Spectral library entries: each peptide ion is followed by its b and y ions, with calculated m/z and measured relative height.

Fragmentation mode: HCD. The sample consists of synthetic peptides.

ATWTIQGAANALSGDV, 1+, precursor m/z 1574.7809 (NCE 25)
460.219:11.00% (b4),
561.288:6.00% (y6),
573.303:7.00% (b5),
701.362:14.00% (b6),
746.368:18.01% (y8),
758.383:10.00% (b7),
829.420:33.01% (b8),
874.427:50.00% (y10),
900.457:32.01% (b9),
1002.485:54.00% (y11),
1014.500:18.01% (b10),
1085.537:100.00% (b11),
1198.621:37.99% (b12),
1285.654:18.01% (b13),
1457.702:9.00% (b15)

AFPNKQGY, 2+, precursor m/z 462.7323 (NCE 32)
182.081:33.01% (y1),
219.113:11.00% (b2),
239.103:8.00% (y2),
353.680:100.00% (y6^2),
367.161:5.00% (y3),
495.256:18.99% (y4),
609.299:31.01% (y5),
706.352:60.01% (y6)

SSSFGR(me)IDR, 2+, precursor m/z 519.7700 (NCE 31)
175.071:18.01% (b2),
175.119:100.00% (y1),
262.103:5.00% (b3),
290.146:6.00% (y2),
389.222:8.00% (y6^2),
403.230:8.00% (y3),
432.738:10.00% (y7^2),
476.254:3.00% (y8^2),
636.310:3.00% (b6),
749.394:3.00% (b7),
864.421:95.02% (b8)

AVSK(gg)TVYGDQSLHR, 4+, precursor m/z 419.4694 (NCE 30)
156.593:4.00% (y2^2),
171.113:47.00% (b2),
175.119:43.99% (y1),
214.122:4.00% (y5^3),
256.651:3.00% (y4^2),
258.145:6.00% (b3),
312.178:73.00% (y2),
320.680:10.00% (y5^2),
325.826:6.00% (y8^3),
378.193:17.00% (y6^2),
406.704:49.00% (y7^2),
425.262:34.01% (y3),
432.235:5.00% (b7^2),
488.236:89.01% (y8^2),
500.283:7.00% (b4),
512.294:100.00% (y4),
537.770:8.00% (y9^2),
588.294:14.00% (y10^2),
601.330:13.00% (b5),
640.353:36.01% (y5),
709.363:4.00% (y11^2),
755.379:23.00% (y6),
812.401:64.99% (y7),
975.464:29.00% (y8)

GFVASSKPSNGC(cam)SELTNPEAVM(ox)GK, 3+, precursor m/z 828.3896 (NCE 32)
147.113:4.00% (y1),
204.134:13.00% (y2),
205.097:64.01% (b2),
304.166:54.00% (b3),
351.170:42.99% (y3),
374.189:28.00% (y7^2),
375.203:11.00% (b4),
431.210:2.00% (y8^2),
450.238:17.00% (y4),
462.235:8.00% (b5),
516.759:2.00% (b11^2),
521.275:18.99% (y5),
549.267:4.00% (b6),
640.290:2.00% (b13^2),
650.318:7.00% (y6),
677.362:6.00% (b7),
747.371:100.00% (y7),
861.413:31.01% (y8),
903.904:4.00% (y17^2),
962.461:36.01% (y9),
967.951:3.00% (y18^2),
975.489:6.00% (b10),
1054.983:3.00% (y20^2),
1075.545:11.00% (y10),
1090.502:8.00% (y21^2),
1192.542:6.00% (b12),
1279.574:2.00% (b13),
1291.620:4.00% (y12),
1408.616:8.00% (b14),
1521.700:3.00% (b15),
1736.791:2.00% (b17),
1806.800:3.00% (y17)

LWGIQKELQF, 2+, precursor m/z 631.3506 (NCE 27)
166.086:34.01% (y1),
294.145:18.99% (y2),
300.171:100.00% (b2),
357.192:48.00% (b3),
407.229:3.00% (y3),
428.240:6.00% (b7^2),
470.276:9.00% (b4),
484.782:7.00% (b8^2),
536.271:1.00% (y4),
548.811:9.00% (b9^2),
574.809:16.00% (y9^2),
598.335:9.00% (b5),
664.366:17.00% (y5),
726.430:2.00% (b6),
792.425:26.00% (y6),
855.472:16.00% (b7),
905.509:7.00% (y7),
962.531:83.98% (y8),
968.556:24.00% (b8),
1096.615:8.00% (b9),
1148.610:4.00% (y9)

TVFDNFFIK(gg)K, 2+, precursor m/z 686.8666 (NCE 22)
147.113:9.00% (y1),
201.123:38.99% (b2),
348.192:6.00% (b3),
389.251:14.00% (y2),
455.761:1.00% (y6^2),
463.219:5.00% (b4),
502.335:9.00% (y3),
577.262:3.00% (b5),
586.809:100.00% (y8^2),
636.343:5.00% (y9^2),
649.403:17.00% (y4),
724.330:4.00% (b6),
796.472:10.00% (y5),
871.398:2.00% (b7),
910.515:11.00% (y6),
984.483:2.00% (b8),
1025.542:20.00% (y7),
1172.610:58.01% (y8),
1226.620:7.00% (b9)

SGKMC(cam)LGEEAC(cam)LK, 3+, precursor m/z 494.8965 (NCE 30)
145.061:8.00% (b2),
147.113:30.00% (y1),
260.197:23.00% (y2),
273.156:4.00% (b3),
282.617:10.00% (b5^2),
404.196:12.00% (b4),
420.228:31.01% (y3),
491.265:50.98% (y4),
564.227:87.01% (b5),
620.307:99.02% (y5),
669.814:4.00% (y11^2),
677.311:18.99% (b6),
698.325:10.00% (y12^2),
734.332:21.00% (b7),
749.350:42.99% (y6),
806.371:100.00% (y7),
863.375:8.00% (b8),
919.455:8.00% (y8)

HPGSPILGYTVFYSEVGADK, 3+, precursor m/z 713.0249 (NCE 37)
147.113:37.01% (y1),
235.119:54.00% (b2),
262.140:35.01% (y2),
333.177:18.01% (y3),
351.700:8.00% (b7^2),
379.172:13.00% (b4),
380.211:8.00% (b8^2),
390.198:100.00% (y4),
489.267:56.98% (y5),
589.309:68.02% (b6),
618.309:23.00% (y6),
702.393:43.99% (b7),
705.341:73.00% (y7),
759.415:81.01% (b8),
868.405:62.01% (y8),
922.478:30.00% (b9),
923.467:10.00% (y17^2),
1015.473:73.00% (y9),
1023.526:18.99% (b10),
1114.542:18.99% (y10),
1122.594:17.00% (b11),
1215.589:8.00% (y11)

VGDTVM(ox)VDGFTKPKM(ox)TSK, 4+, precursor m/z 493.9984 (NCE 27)
147.113:5.00% (y1),
157.097:8.00% (b2),
234.145:2.00% (y2),
272.124:7.00% (b3),
335.193:1.00% (y3),
354.191:2.00% (y6^2),
373.172:21.00% (b4),
380.874:3.00% (y10^3),
418.239:2.00% (y7^2),
419.217:5.00% (y11^3),
452.239:5.00% (y12^3),
468.763:8.00% (y8^2),
472.240:37.01% (b5),
482.228:1.00% (y4),
501.251:22.00% (y13^3),
534.274:8.00% (y14^3),
542.297:9.00% (y9^2),
567.957:11.00% (y15^3),
570.808:70.02% (y10^2),
606.299:7.00% (y16^3),
619.276:16.00% (b6),
625.306:28.00% (y17^3),
628.321:100.00% (y11^2),
633.805:2.00% (b12^2),
677.855:77.98% (y12^2),
707.376:15.00% (y6),
718.344:2.00% (b7),
751.373:48.00% (y13^2),
800.907:7.00% (y14^2),
835.471:2.00% (y7),
851.431:3.00% (y15^2),
936.518:2.00% (y8)